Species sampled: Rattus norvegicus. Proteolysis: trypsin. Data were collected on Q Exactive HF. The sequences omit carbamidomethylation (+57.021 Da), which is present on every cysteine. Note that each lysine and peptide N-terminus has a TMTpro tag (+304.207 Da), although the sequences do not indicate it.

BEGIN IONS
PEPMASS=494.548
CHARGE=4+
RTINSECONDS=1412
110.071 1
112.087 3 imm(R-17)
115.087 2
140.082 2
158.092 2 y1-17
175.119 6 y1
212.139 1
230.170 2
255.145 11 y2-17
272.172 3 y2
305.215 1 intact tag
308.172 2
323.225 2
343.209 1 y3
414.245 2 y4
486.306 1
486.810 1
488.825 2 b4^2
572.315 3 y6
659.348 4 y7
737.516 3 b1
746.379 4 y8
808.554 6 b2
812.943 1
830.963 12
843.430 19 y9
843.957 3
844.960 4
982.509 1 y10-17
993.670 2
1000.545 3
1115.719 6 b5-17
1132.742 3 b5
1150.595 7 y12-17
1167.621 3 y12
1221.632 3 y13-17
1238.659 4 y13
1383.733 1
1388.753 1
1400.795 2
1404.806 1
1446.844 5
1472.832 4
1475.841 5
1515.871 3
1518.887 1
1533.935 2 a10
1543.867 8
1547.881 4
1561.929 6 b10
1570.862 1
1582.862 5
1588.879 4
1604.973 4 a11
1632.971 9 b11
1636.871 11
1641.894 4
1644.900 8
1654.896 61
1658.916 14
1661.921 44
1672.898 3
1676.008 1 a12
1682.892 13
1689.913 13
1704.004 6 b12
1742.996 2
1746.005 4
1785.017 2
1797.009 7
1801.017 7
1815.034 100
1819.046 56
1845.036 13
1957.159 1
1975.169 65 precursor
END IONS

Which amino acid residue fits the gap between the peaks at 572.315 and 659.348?
The match is serine (S): gap 87.033, residue mass 87.032.

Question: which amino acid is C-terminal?
Arginine, written R.

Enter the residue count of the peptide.
The peptide has 14 residues.

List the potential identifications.
KAPARPSSASAAPR - 0.99

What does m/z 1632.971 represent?
The annotation at m/z 1632.971 is b11, which stands for the first 11 residues (KAPARPSSASA), charge 1+.

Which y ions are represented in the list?
y1, y2, y3, y4, y6, y7, y8, y9, y12 and y13.

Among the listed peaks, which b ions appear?
b1, b2, b4, b5, b10, b11 and b12.

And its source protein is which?
Microtubule-associated protein 1S (Map1s, P0C5W1), residues 778 to 791.